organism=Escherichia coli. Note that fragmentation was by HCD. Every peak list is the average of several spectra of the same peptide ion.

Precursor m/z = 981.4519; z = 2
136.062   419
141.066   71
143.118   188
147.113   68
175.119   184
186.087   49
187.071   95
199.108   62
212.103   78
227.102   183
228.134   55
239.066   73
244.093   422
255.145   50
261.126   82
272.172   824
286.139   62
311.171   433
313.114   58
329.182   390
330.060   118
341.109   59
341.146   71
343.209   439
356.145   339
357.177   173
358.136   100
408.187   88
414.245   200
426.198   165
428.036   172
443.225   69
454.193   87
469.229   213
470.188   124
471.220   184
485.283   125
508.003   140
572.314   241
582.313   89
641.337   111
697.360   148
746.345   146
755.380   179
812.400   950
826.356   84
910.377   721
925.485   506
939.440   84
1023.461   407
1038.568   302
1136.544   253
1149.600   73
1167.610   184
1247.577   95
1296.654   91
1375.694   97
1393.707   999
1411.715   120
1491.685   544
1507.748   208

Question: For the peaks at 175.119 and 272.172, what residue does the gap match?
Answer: The gap amounts to 97.053; the matching residue is proline (P) at residue mass 97.053.

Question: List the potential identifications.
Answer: ADGINPEELLGNS[Phospho]SAAAPR
Probability: 0.90
Not ruled out: ADGINPEELLGNSS[Phospho]AAAPR - 0.05
The fragments leave the site open.

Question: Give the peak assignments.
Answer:
  175.12 y1
  187.07 b2
  199.11 int PE-28
  212.10 int NP
  227.10 int PE
  228.13 int IN
  244.09 b3
  255.15 y2-17
  272.17 y2
  286.14 int DGI
  311.17 int AAAP
  329.18 a4
  341.15 int NPE
  343.21 y3
  356.15 int PEE
  357.18 b4
  414.25 y4
  443.23 a5
  454.19 b5-17
  469.23 int PEEL
  470.19 int NPEE
  471.22 b5
  485.28 y5
  572.31 y6
  582.31 int PEELL
  641.34 y7-98
  697.36 y14-98(2+)
  746.35 y14(2+)
  755.38 y8-98
  812.40 y9-98
  826.36 b8
  910.38 y9
  925.49 y10-98
  939.44 b9
  1023.46 y10
  1038.57 y11-98
  1136.54 y11
  1167.61 y12-98
  1247.58 y12-18
  1296.65 y13-98
  1393.71 y14-98
  1491.69 y14
  1507.75 y15-98